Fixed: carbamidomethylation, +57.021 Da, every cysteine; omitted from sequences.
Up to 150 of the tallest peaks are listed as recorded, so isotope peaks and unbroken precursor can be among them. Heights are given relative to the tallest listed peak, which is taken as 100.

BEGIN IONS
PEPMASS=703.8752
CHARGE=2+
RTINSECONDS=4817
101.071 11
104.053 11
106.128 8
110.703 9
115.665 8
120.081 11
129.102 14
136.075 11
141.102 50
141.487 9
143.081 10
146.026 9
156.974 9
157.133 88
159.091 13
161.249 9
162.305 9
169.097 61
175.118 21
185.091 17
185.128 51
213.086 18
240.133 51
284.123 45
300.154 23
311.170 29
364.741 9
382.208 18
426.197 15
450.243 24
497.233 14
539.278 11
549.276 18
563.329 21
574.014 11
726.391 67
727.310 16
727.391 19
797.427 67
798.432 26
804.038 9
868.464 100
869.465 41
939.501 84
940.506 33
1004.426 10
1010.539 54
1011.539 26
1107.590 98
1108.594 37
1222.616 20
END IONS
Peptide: ALDPAAAAYLFQR, firm
PTMs: none
Bonds covered: 10 of 12
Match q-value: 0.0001
Protein's organism: Homo sapiens
Measured neutral mass: 1405.736 Da
Stretches of unproven order: A1-L2, F11-Q12
Marked peaks:
- 101.071: Imm-Q
- 120.081: Imm-F
- 136.075: Imm-Y
- 141.102: int(PA-CO)
- 143.081: int(AA)
- 157.133: a2
- 169.097: int(PA)
- 175.118: y1
- 185.091: int(DP-CO)
- 185.128: b2
- 213.086: int(DP)
- 240.133: int(PAA)
- 284.123: int(DPA)
- 300.154: b3
- 311.170: int(PAAA)
- 382.208: int(PAAAA)
- 450.243: y3
- 539.278: b6
- 563.329: y4
- 726.391: y5
- 727.391: y5 iso1
- 797.427: y6
- 798.432: y6 iso1
- 868.464: y7
- 869.465: y7 iso1
- 939.501: y8
- 940.506: y8 iso1
- 1010.539: y9
- 1011.539: y9 iso1
- 1107.590: y10
- 1108.594: y10 iso1
- 1222.616: y11

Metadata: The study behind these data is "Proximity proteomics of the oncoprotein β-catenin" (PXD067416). The sample derives from Homo sapiens. Conditions of this sample: strain: HEK293T; material: cells, streptavidin pull-down of biotinylated proteins; treatment: biotin; dose: 500 µM biotin; time: 0.5 h biotin labelling; medium: DMEM with 10% fetal bovine serum. Peptides were produced with trypsin as the protease. Acquired on LTQ Orbitrap Velos with HCD.